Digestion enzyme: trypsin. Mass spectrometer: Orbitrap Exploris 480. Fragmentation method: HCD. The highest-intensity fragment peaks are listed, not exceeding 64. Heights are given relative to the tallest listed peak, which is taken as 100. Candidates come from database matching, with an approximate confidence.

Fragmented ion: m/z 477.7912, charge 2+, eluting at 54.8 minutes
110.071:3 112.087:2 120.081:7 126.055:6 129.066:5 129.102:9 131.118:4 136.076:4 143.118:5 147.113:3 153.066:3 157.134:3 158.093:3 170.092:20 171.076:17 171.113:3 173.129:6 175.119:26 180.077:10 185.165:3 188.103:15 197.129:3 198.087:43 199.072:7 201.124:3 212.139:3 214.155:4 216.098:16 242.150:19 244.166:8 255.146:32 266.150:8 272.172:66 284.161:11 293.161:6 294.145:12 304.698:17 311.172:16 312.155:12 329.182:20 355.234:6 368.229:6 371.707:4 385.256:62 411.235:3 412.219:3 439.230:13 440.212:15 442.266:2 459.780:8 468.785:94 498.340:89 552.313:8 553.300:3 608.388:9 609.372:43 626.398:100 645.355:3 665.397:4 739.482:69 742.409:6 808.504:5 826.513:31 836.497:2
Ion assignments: 175.119 (y1+) | 272.172 (y2+) | 385.256 (y3+) | 498.340 (y4+) | 626.398 (y5+) | 739.482 (y6+) | 826.513 (y7+) | 216.098 (b2+) | 329.182 (b3+) | 158.093 (y1-NH3+) | 255.146 (y2-NH3+) | 368.229 (y3-NH3+) | 609.372 (y5-NH3+) | 808.504 (y7-H2O+) | 198.087 (b2-H2O+) | 199.072 (b2-NH3+) | 311.172 (b3-H2O+) | 312.155 (b3-NH3+) | 439.230 (b4-H2O+) | 440.212 (b4-NH3+) | 552.313 (b5-H2O+) | 553.300 (b5-NH3+) | 665.397 (b6-H2O+) | 188.103 (a2+) | 468.785 (p-H2O++) | 173.129 (int(SI-CO)) | 201.124 (int(SI)) | 214.155 (int(IQ-CO)) | 242.150 (int(IQ)) | 355.234 (int(IQI)) | 442.266 (int(SIQI)) | 112.087 (imm R-NH3)
Top candidate: QSIQILPR
Reliability: near certain, 99%
Modified residues: none; Precursor mass error: +2.1 ppm; Cleavages seen: 7 of 7; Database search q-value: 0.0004; Order not fixed by the main ion series: none